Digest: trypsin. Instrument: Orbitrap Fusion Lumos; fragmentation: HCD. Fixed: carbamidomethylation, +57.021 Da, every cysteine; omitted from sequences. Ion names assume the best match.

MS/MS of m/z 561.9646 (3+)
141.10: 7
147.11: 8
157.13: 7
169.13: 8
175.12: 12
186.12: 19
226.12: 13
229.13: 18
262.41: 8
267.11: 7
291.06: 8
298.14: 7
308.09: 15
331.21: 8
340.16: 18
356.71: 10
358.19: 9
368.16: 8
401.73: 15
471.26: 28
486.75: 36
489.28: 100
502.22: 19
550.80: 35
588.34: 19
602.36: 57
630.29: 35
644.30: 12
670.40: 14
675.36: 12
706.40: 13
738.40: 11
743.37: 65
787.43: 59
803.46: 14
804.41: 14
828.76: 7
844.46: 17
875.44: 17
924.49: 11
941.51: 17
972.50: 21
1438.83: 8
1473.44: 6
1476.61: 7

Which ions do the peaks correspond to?
y1 +R 175.12
y4 +SNL 489.28
y5 +L 602.36
y8 +GGQ 844.46
y9 +P 941.51
y9++ 471.26
b5 630.29
b6 +I 743.37
y6-H2O++ 356.71
y9-NH3 924.49
int. HE 267.11
int. PGGQ 340.16
int. THE 368.16

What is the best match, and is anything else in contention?
VYTHEIPGGQLSNLR
Probability: 0.99
Likely interfering peptide: PVKDPSKVVPQVPAESADAALK, 4+, precursor 562.32. Ions: y1 147.11, y7 675.36, y8 804.41, y9 875.44, y10 972.50